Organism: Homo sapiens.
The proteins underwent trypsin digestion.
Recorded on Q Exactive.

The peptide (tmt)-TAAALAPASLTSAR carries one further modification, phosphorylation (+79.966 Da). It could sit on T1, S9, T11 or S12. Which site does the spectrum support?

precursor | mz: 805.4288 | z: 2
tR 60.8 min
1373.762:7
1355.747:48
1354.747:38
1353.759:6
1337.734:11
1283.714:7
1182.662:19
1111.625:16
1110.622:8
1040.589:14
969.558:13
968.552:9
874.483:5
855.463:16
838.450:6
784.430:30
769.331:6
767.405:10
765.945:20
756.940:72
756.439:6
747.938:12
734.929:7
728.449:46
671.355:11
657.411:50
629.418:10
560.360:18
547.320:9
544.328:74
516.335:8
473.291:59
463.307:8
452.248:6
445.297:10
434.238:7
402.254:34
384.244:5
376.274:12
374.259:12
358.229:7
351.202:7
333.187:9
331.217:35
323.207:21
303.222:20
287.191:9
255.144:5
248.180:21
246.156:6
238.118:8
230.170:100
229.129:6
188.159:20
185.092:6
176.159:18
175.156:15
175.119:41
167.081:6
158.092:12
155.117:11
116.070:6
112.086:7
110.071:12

When tested against y4 at 434.238 and y5 at 547.320, the placement at S9 holds and the placement at T11 does not. Fits S9, not S12: y3 at 333.187, y4 at 434.238 and y5 at 547.320. b3 at 473.291, b4 at 544.328 and b5 at 657.411: consistent with S9, not with T1. The modified residue is S9: (tmt)-TAAALAPAS(ph)LTSAR.

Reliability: very high
Explained peaks:
mz,ion
175.119,y1
246.156,y2
333.187,y3
434.238,y4
547.320,y5
331.217,b1
402.254,b2
473.291,b3
544.328,b4
657.411,b5
728.449,b6
158.092,y1-NH3
229.129,y2-NH3
784.430,y8-H3PO4
855.463,y9-H3PO4
968.552,y10-H3PO4
1110.622,y12-H3PO4
384.244,b2-H2O
303.222,a1
374.259,a2
445.297,a3
516.335,a4
629.418,a5
756.439,p-H3PO4^2
112.086,R-NH3 immonium
230.170,whole tag